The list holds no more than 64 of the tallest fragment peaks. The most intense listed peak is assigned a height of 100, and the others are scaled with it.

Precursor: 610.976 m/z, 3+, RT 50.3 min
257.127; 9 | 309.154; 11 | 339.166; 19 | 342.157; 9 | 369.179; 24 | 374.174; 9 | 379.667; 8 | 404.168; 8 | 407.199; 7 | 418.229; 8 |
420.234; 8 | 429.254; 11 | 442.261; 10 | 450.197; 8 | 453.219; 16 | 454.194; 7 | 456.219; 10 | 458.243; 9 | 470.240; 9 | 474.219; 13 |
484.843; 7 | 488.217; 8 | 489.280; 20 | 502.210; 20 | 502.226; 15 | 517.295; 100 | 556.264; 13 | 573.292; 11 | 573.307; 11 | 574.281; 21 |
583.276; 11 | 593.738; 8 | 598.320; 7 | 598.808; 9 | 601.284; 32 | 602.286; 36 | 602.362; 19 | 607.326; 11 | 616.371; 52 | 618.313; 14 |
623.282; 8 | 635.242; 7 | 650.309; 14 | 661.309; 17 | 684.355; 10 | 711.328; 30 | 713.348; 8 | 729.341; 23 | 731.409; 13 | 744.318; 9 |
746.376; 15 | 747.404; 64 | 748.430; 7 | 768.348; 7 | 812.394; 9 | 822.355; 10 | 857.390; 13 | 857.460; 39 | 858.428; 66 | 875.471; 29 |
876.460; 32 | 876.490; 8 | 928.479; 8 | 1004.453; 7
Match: [Formyl]-LGSSEVQQVQMVVDGVK [moderate, 80%]; else other [very low, 20%]
Precursor neutral mass: 1829.906 Da
Fragment assignments: y4+ (418.229); internal VQMV (458.243); a5+ (474.219); b5+ (502.210); y5+ (517.295); b6-H2O+ (583.276); b6+ (601.284); y11-NH3++ (607.326); y6+ (616.371); b7-H2O+ (711.328); b7+ (729.341); y7+ (747.404); b8+ (857.390); y8-H2O+ (857.460); y8-NH3+ (858.428); y8+ (875.471)

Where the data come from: Digestion enzyme: trypsin. What were the spectra measured on? timsTOF Pro.